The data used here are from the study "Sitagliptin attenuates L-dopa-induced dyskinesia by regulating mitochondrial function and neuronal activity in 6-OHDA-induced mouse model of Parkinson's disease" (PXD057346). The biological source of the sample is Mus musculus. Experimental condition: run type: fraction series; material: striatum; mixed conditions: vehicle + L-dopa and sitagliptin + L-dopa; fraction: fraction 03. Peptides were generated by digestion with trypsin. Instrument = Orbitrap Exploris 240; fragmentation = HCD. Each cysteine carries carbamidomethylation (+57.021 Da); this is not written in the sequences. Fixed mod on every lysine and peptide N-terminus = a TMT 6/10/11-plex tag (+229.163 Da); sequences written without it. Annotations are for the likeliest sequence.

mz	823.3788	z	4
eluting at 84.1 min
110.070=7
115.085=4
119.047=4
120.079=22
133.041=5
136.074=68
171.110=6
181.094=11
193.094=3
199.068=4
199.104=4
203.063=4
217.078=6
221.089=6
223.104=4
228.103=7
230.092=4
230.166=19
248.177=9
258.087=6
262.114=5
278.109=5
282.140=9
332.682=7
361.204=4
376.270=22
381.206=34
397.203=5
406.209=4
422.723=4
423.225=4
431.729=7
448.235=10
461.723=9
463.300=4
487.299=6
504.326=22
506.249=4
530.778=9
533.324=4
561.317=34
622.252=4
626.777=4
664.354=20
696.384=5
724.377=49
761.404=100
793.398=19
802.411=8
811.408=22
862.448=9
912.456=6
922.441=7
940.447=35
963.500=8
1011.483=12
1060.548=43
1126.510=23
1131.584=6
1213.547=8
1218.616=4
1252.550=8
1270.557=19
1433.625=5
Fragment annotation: 376.270 is y1 | 504.326 is y2 | 664.354 is y3 | 332.682 is y3++ | 761.404 is y4 | 381.206 is y4++ | 862.448 is y5 | 431.729 is y5++ | 963.500 is y6 | 1060.548 is y7 | 530.778 is y7++ | 1131.584 is y8 | 1218.616 is y9 | 361.204 is b1 | 448.235 is b2 | 561.317 is b3 | 724.377 is b4 | 811.408 is b5 | 940.447 is b6 | 1011.483 is b7 | 1126.510 is b8 | 1213.547 is b9 | 1270.557 is b10 | 1433.625 is b11 | 487.299 is y2-NH3 | 422.723 is y5-H2O++ | 793.398 is b5-H2O | 922.441 is b6-H2O | 1252.550 is b10-H2O | 533.324 is a3 | 696.384 is a4 | 912.456 is a6 | 171.110 is PT-CO internal | 181.094 is PT-H2O internal | 193.094 is GY-CO internal | 199.068 is SE-H2O internal | 199.104 is PT internal | 203.063 is DS internal | 217.078 is SE internal | 221.089 is GY internal | 230.092 is PC-CO internal | 258.087 is PC internal | 262.114 is GGF internal | 278.109 is GYG internal | 397.203 is PTTP internal | 120.079 is immonium F | 133.041 is immonium C(cam) | 136.074 is immonium Y | 230.166 is tag ion | 423.225 is y5-H2O++ iso1
Peptide call: MSLYSEADSGYGSYGGFASAPTTPCQK
Probability correct: 0.99
Mods: only the fixed ones
Molecular formula: C138[13C]8H218N32[15N]2O48S2
Theoretical neutral mass: 3289.5313 Da
Precursor mass error: -13.7 ppm
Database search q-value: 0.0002
Protein's organism: Mus musculus
Residues the ladder does not order: G12-A18